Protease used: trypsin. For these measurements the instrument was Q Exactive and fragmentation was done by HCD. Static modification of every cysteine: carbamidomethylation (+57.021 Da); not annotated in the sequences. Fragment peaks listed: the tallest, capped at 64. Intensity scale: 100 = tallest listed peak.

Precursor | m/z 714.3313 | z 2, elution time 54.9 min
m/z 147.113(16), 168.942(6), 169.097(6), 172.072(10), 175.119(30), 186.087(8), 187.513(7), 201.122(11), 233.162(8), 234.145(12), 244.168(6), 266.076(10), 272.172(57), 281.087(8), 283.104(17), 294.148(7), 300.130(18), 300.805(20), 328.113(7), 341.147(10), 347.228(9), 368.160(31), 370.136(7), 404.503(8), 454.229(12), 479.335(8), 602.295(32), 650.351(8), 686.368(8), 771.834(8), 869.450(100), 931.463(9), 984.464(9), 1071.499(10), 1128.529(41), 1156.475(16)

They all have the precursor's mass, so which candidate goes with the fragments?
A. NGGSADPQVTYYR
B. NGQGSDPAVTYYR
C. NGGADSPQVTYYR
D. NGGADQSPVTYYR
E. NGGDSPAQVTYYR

The answer is B. b and y ions with a match: 3 for A, 8 for B, 5 for C, 5 for D and 3 for E.

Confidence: 0.99
Peaks accounted for:
internal-PA: 169.097
b2: 172.072
y1: 175.119
internal-GQ: 186.087
internal-VT: 201.122
b3-17: 283.104
b3: 300.130
y4: 602.295
y7: 869.450
y8: 984.464
y9: 1071.499
y10: 1128.529